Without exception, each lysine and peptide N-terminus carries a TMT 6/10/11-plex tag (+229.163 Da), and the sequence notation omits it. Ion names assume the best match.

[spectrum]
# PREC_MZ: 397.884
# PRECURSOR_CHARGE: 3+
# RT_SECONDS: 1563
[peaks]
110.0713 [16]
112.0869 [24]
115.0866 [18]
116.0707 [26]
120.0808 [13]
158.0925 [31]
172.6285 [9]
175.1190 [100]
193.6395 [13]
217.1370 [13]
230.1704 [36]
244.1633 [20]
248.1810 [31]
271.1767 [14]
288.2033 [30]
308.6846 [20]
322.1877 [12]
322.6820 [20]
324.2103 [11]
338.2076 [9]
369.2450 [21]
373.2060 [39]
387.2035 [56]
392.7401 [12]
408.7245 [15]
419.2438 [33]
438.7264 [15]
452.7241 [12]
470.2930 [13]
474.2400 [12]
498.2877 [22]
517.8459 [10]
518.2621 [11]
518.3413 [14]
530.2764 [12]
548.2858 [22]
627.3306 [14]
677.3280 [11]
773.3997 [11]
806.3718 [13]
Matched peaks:
- y1, 175.12
- y2, 288.20
- y3, 419.24
- y4, 548.29
- y5, 677.33
- y6, 806.37
- b1++, 193.64
- b3++, 322.68
- b4, 773.40
- b4++, 387.20
- b5++, 452.72
- y1-NH3, 158.09
- y2-NH3, 271.18
- y4-H2O, 530.28
- b2-NH3, 498.29
- b3-NH3, 627.33
- imm R-NH3, 112.09
- whole tag, 230.17
Ranking: {"REEEMIR": "firm"}
PTMs: only the fixed ones | Elemental formula: C46[13C]4H87N14[15N]O16S | Calculated monoisotopic mass: 1190.6280 Da | Share of listed intensity explained: 57% | Bond coverage: 6 of 6 | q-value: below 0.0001 | Protein's organism: Homo sapiens | Neutral mass: 1190.630 Da

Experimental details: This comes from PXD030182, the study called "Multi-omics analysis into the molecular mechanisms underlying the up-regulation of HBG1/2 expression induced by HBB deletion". Sample source (organism): Homo sapiens. FASP trypsin digestion, 6-plex TMT labelling, HPLC peptide fractionation, TiO2 phosphopeptide enrichment; nano-LC (EASY-nLC 1000) C18 gradient with formic acid/acetonitrile, Orbitrap Exploris 480, DDA top-15 HCD. Sample conditions: strain: HUDEP2; material: cells; mixed conditions: wild type and HBB knockout. enzyme=trypsin. Ions fragmented via HCD.